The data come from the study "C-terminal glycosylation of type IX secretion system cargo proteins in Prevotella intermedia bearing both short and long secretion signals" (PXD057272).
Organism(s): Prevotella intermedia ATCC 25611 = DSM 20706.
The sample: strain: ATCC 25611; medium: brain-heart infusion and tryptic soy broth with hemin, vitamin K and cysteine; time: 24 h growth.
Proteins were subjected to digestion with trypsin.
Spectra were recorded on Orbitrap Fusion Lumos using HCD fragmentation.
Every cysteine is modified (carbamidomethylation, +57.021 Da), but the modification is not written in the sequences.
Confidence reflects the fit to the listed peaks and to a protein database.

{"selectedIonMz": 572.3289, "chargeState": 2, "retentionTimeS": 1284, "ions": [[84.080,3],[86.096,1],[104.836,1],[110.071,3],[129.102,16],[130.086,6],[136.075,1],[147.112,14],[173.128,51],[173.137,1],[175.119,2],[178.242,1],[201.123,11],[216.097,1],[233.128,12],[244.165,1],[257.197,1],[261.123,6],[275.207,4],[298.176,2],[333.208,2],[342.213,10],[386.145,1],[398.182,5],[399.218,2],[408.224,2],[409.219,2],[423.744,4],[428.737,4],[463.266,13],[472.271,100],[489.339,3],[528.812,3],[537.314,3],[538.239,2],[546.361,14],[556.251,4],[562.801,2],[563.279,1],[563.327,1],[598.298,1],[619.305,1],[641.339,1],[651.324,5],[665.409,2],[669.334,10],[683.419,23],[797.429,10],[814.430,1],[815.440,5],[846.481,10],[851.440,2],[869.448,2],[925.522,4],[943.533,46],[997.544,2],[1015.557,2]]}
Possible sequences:
* SLPYHGTIKK | near certain
Calculated mass: 1142.6448 Da
Precursor error: -1.4 ppm
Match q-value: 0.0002
Order taken from the database: T7-I8
Annotation: 147.11 (y1), 275.21 (y2), 489.34 (y4), 546.36 (y5), 683.42 (y6), 342.21 (y6^2), 846.48 (y7), 423.74 (y7^2), 943.53 (y8), 472.27 (y8^2), 528.81 (y9^2), 201.12 (b2), 298.18 (b3), 598.30 (b5), 869.45 (b8), 997.54 (b9), 129.10 (y1-18), 130.09 (y1-17), 257.20 (y2-18), 665.41 (y6-18), 333.21 (y6-18^2), 925.52 (y8-18), 463.27 (y8-18^2), 851.44 (b8-18), 173.13 (a2), 563.33 (precursor-18^2), 233.13 (PY-28 internal), 261.12 (PY internal), 398.18 (PYH internal), 409.22 (HGTI internal), 556.25 (PYHGT internal), 669.33 (PYHGTI internal), 84.08 (imm K-17), 86.10 (imm L/I), 110.07 (imm H), 136.08 (imm Y)